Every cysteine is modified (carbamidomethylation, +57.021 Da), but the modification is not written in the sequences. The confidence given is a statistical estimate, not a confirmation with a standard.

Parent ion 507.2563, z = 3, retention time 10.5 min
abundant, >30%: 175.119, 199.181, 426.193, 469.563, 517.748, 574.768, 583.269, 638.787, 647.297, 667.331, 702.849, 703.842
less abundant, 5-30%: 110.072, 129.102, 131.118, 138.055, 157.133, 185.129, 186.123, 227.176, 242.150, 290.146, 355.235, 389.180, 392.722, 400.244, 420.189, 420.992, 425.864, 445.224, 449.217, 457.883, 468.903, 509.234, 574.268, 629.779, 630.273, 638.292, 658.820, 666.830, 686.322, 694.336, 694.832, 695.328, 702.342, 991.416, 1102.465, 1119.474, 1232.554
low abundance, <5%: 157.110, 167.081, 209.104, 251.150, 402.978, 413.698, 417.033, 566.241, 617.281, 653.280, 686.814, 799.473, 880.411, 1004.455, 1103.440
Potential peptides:
- ILQMHANHREDR [0.99]
Modifications: none | Theoretical neutral mass: 1518.7474 Da | Bond coverage: 8 of 11 | Measured neutral mass: 1518.747 Da | Residues whose order the peaks leave open: N7-E10
Annotation: 175.119 -> y1, 290.146 -> y2, 413.698 -> y6^2+, 449.217 -> y7^2+, 517.748 -> y8^2+, 583.269 -> y9^2+, 389.180 -> y9^3+, 647.297 -> y10^2+, 703.842 -> y11^2+, 469.563 -> y11^3+, 227.176 -> b2, 355.235 -> b3, 157.110 -> y1-H2O, 694.336 -> y5-H2O, 695.328 -> y5-NH3, 509.234 -> y8-NH3^2+, 574.268 -> y9-H2O^2+, 638.292 -> y10-H2O^2+, 638.787 -> y10-NH3^2+, 694.832 -> y11-H2O^2+, 199.181 -> a2, 209.104 -> internal-HA, 242.150 -> internal-LQ, 110.072 -> imm H

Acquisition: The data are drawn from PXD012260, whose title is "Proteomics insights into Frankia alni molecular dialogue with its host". This sample is of Frankia alni ACN14a origin. Proteomic profiling of the nitrogen-fixing actinobacterium Frankia alni ACN14a to define proteins involved in its molecular dialogue with its actinorhizal plant host. The sample: strain: ACN14a. The proteins had been digested by trypsin. Which instrument? Q Exactive.